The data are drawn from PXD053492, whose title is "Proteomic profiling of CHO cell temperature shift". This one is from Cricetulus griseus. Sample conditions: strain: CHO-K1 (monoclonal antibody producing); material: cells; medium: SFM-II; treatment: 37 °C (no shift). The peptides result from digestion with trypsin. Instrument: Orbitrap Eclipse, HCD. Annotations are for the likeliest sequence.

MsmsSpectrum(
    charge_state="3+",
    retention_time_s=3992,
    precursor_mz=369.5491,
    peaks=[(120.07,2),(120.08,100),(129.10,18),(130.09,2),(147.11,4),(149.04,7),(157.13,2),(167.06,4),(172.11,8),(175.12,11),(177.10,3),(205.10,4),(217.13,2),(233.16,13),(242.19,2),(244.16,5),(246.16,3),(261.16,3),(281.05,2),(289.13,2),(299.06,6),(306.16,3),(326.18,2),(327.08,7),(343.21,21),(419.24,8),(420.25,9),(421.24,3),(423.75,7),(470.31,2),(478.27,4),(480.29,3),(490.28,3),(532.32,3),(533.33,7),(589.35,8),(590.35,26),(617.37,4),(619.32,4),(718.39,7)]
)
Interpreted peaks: 175.12 is y_1, 246.16 is y_2, 343.21 is y_3, 172.11 is y_3^2+, 490.28 is y_4, 619.32 is y_5, 718.39 is y_6, 423.75 is y_7^2+, 480.29 is y_8^2+, 261.16 is b_2, 617.37 is b_5, 326.18 is y_3-17, 470.31 is b_4-18, 233.16 is a_2, 242.19 is LK internal, 120.08 is immonium F
What it could be:
#1 FLKVEFPAR, firm
Elemental formula: C54H83N13O12 | Theoretical neutral mass: 1105.6284 Da | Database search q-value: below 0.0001 | Precursor neutral mass: 1105.625 Da | Residues the ladder does not order: none